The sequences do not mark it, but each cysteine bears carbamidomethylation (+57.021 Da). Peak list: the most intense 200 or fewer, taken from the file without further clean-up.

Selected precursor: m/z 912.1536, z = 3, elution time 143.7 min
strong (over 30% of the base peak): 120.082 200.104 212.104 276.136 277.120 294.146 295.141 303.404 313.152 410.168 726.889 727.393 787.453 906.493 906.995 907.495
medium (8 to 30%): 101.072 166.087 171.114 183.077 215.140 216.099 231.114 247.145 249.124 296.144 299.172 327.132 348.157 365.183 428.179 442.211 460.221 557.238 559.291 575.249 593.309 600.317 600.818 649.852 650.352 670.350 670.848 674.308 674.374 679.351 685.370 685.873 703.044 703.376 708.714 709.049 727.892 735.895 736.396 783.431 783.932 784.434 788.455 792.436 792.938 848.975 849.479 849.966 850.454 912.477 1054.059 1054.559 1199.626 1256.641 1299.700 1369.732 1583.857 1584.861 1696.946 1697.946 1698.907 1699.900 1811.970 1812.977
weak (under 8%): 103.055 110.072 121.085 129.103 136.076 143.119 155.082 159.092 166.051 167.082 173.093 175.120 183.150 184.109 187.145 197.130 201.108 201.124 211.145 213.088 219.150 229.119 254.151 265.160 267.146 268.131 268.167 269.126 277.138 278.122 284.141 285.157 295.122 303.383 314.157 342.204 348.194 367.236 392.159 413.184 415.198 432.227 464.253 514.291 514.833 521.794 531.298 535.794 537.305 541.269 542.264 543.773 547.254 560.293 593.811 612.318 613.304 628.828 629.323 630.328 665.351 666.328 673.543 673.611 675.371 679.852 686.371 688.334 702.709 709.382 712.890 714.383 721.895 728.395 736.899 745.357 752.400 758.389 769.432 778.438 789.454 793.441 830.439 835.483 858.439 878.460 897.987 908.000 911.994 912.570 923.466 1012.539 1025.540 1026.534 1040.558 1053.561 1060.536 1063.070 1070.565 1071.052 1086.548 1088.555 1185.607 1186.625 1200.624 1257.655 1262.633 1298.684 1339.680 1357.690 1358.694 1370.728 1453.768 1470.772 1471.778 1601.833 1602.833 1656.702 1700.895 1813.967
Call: IPGPSVVHPWEVATLIDPNTFVAQF (99%)
Mods: none
Chemical formula: C130H192N30O35
Calculated mass: 2733.4166 Da
Precursor mass error: +8.2 ppm
Bonds covered: 16 of 24
Source protein: RT07901p (Dmel\CG13230, A1Z8F3)
Residues: 48-72
Stretches of unproven order: I1-P2, S5-H8, P9-W10, P18-F21
Labelled peaks:
| m/z | ion |
|---|---|
| 101.07 | immonium Q |
| 110.07 | immonium H |
| 120.08 | immonium F |
| 121.09 | immonium F 13C |
| 143.12 | int. VA-CO |
| 155.08 | int. PG |
| 159.09 | immonium W |
| 166.09 | y1 |
| 171.11 | int. VA |
| 173.09 | int. AT |
| 183.15 | a2 |
| 184.11 | int. PN-CO |
| 187.15 | int. TL-CO |
| 197.13 | int. TL-H2O |
| 200.10 | int. AQ |
| 201.11 | int. AQ 13C |
| 201.12 | int. EV-CO |
| 211.15 | b2 |
| 212.10 | int. PN |
| 213.09 | int. DP |
| 215.14 | int. TL |
| 216.10 | int. NT |
| 219.15 | int. FV-CO |
| 229.12 | int. EV |
| 231.11 | int. TF-H2O |
| 247.15 | int. FV |
| 249.12 | int. TF |
| 268.17 | b3 |
| 276.14 | y2-H2O |
| 277.12 | y2-NH3 |
| 277.14 | y2-H2O 13C |
| 278.12 | y2-NH3 13C |
| 284.14 | int. PW |
| 294.15 | y2 |
| 295.14 | int. PNT-H2O |
| 296.14 | int. PNT-H2O 13C |
| 299.17 | int. VAQ |
| 313.15 | int. PNT |
| 314.16 | int. PNT 13C |
| 327.13 | int. DPN |
| 342.20 | int. LID |
| 348.16 | y3-NH3 |
| 348.19 | int. TFV |
| 365.18 | y3 |
| 413.18 | int. PWE |
| 415.20 | int. WEV |
| 428.18 | int. DPNT |
| 460.22 | int. PNTF |
| 464.25 | y4 |
| 535.79 | b10++ |
| 537.31 | int. PGPSVV |
| 559.29 | int. PNTFV |
| 560.29 | int. PNTFV 13C |
| 600.32 | b11++ |
| 600.82 | b11++ 13C |
| 630.33 | int. PNTFVA |
| 649.85 | b12++ |
| 650.35 | b12++ 13C |
| 685.37 | b13++ |
| 685.87 | b13++ 13C |
| 686.37 | b13++ 13C2 |
| 726.89 | b14-H2O++ |
| 727.39 | b14-H2O++ 13C |
| 727.89 | b14-H2O++ 13C2 |
| 728.40 | b14-H2O++ 13C3 |
| 735.90 | b14++ |
| 736.40 | b14++ 13C |
| 736.90 | b14++ 13C2 |
| 769.43 | b8-H2O |
| 783.43 | b15-H2O++ |
| 783.93 | b15-H2O++ 13C |
| 784.43 | b15-H2O++ 13C2 |
| 787.45 | b8 |
| 788.46 | b8 13C |
| 789.45 | b8 13C2 |
| 792.44 | b15++ |
| 792.94 | b15++ 13C |
| 793.44 | b15++ 13C2 |
| 848.98 | b16++ |
| 849.48 | b16++ 13C |
| 906.49 | b17++ |
| 907.00 | b17++ 13C |
| 907.50 | b17++ 13C2 |
| 908.00 | b17++ 13C3 |
| 923.47 | y8 |
| 1053.56 | b20-H2O++ |
| 1054.06 | b20-H2O++ 13C |
| 1054.56 | b20-H2O++ 13C2 |
| 1185.61 | y21++ |
| 1199.63 | b11 |
| 1200.62 | b11 13C |
| 1298.68 | b12 |
| 1369.73 | b13 |
| 1370.73 | b13 13C |
| 1470.77 | b14 |
| 1471.78 | b14 13C |
| 1583.86 | b15 |
| 1584.86 | b15 13C |
| 1696.95 | b16 |
| 1697.95 | b16 13C |
| 1811.97 | b17 |
| 1812.98 | b17 13C |
| 1813.97 | b17 13C2 |

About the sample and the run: Organism of origin: Drosophila melanogaster. Proteins were digested with trypsin. Fragmentation mode: HCD.